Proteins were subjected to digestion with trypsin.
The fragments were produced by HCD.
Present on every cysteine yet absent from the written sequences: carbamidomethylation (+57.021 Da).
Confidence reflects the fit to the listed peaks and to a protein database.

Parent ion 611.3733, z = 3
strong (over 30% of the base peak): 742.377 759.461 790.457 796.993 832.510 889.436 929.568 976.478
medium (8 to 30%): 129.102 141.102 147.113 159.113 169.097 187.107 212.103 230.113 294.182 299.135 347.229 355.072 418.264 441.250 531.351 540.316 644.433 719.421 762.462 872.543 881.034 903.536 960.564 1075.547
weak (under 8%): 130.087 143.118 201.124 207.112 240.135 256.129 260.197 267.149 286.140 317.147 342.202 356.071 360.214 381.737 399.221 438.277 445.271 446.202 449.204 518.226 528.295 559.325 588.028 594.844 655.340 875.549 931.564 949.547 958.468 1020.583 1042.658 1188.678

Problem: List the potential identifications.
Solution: APAPRPSLLGLDLLASLK
Probability correct: 99%
Next best: nothing close

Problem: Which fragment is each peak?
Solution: 759.46 (y(7)+); 929.57 (y(9)+); 790.46 (b(8)+); 796.99 (y(15)++); 832.51 (y(16)++); 960.56 (b(10)+); 644.43 (y(6)+); 141.10 (a(2)+); 418.26 (y(4)+); 169.10 (b(2)+); 531.35 (y(5)+); 762.46 (a(8)+); 347.23 (y(3)+); 903.54 (b(9)+); 881.03 (y(17)++); 147.11 (y(1)+); 129.10 (y(1)-H2O+); 872.54 (y(8)+); 594.84 (b(12)++); 875.55 (a(9)+); 201.12 (y(4)-NH3++); 342.20 (internal-LDL); 130.09 (y(1)-NH3+); 1042.66 (y(10)+); 1188.68 (b(12)+); 240.14 (b(3)+); 399.22 (internal-LGLD); 286.14 (internal-GLD); 260.20 (y(2)+)

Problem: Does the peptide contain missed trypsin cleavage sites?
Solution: No missed cleavages.

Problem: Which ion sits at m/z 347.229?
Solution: The annotation at m/z 347.229 is y(3)+, which stands for the last 3 residues (SLK), charge 1+.